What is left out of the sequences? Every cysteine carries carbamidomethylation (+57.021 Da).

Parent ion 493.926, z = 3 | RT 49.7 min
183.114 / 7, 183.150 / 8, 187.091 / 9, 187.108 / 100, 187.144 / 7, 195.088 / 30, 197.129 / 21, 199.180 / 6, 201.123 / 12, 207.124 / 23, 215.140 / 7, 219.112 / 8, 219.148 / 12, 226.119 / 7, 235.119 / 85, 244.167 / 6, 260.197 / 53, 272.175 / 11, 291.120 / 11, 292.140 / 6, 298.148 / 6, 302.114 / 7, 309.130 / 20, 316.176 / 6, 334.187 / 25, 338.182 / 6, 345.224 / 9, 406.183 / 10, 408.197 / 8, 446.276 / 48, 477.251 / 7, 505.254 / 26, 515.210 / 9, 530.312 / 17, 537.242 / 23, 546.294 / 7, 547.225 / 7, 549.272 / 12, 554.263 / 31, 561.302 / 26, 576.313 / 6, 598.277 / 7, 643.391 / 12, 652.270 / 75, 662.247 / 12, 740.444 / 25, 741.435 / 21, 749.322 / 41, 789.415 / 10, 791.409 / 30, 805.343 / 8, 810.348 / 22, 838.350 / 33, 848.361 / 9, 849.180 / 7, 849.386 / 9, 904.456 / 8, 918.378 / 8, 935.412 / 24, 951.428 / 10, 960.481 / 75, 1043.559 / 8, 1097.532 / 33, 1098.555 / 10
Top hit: SVVPHGNVEDWLK
Match confidence: very strong, 99%
Also possible: -
Formula: C67H102N18O20 | Calculated monoisotopic mass: 1478.7518 Da | Bonds covered: 7 of 12 | From protein: Dynein heavy chain (LMXM_28_0610, E9AZM2) | Species: Leishmania mexicana | Stretches of unproven order: S1-V2, V3-P4, G6-N7, V8-E9, L12-K13
Assignments:
  187.108 b2
  260.197 y2
  292.140 int(PHG)
  309.130 int(HGN)
  334.187 int(VPH)
  406.183 int(PHGN)
  408.197 int(HGNV)
  446.276 y3
  505.254 int(PHGNV)
  549.272 y9++
  561.302 y4
  789.415 y6
  960.481 y8
  1097.532 y9

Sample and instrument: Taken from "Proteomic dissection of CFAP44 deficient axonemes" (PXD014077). Derived from Leishmania mexicana MHOM/GT/2001/U1103. Experimental condition: strain: MHOM/GT/2001/U1103 Cas9 T7; material: flagellar skeletons (axonemes) of promastigotes; genotype: parental (Cas9 T7); extract: detergent- and salt-insoluble flagellar skeleton fraction. The proteins underwent trypsin digestion. Peptides were fragmented with HCD and the spectra were recorded on Q Exactive.